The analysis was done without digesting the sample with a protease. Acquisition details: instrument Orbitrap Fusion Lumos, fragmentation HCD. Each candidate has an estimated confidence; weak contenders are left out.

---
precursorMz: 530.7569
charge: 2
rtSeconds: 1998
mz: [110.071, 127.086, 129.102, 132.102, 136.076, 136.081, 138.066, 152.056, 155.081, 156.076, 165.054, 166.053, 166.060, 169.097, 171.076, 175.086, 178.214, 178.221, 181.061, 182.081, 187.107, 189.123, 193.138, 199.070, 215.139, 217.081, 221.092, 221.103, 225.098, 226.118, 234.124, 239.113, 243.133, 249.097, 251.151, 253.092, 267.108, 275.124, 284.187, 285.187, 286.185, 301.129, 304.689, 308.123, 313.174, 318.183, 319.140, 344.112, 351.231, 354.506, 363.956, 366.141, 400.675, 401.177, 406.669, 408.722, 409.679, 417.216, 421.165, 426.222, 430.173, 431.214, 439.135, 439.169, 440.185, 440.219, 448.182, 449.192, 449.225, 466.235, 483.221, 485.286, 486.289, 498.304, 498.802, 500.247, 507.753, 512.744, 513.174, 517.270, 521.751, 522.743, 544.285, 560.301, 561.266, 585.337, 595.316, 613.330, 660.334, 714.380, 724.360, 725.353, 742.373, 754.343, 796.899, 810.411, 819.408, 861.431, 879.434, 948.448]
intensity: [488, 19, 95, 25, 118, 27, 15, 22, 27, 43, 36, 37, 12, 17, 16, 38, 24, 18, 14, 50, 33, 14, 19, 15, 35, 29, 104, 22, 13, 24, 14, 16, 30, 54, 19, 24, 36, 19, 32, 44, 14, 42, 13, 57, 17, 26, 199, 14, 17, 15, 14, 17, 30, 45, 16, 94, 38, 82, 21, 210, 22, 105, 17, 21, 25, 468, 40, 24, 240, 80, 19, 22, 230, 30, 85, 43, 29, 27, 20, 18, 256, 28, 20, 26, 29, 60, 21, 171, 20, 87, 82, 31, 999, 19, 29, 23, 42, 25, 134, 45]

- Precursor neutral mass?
  Take the m/z, subtract 1.00728, multiply what remains by 2, and you get 1059.499 Da.

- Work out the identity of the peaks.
  y1 +Y at 182.081 | y2 +H at 319.140 | y3 +E at 448.182 | y4 +I at 561.266 | y5 +V at 660.334 | y6(2+) +R at 408.722 | y7(2+) +D at 466.235 | b3 +EDR at 401.177 | b4 +V at 500.247 | b5 +I at 613.330 | b6 +E at 742.373 | b7 +H at 879.434 | b7(2+) at 440.219 | y2-H2O at 301.129 | y3-H2O at 430.173 | b4-NH3 at 483.221 | b5-H2O at 595.316 | b6-H2O at 724.360 | b6-NH3 at 725.353 | b7-H2O(2+) at 431.214 | a2 at 217.081 | a5 at 585.337 | a6 at 714.380 | precursor-H2O(2+) at 521.751 | internal-IE-CO at 215.139 | internal-EH-CO at 239.113 | internal-IE at 243.133 | internal-EH-H2O at 249.097 | internal-EH at 267.108 | internal-RVIE at 498.304 | imm. H at 110.071 | imm. Y at 136.076

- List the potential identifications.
  #1 EDRVIEHY (99%)

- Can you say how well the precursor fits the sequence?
  Error +0.7 ppm vs. calculated m/z 530.7565.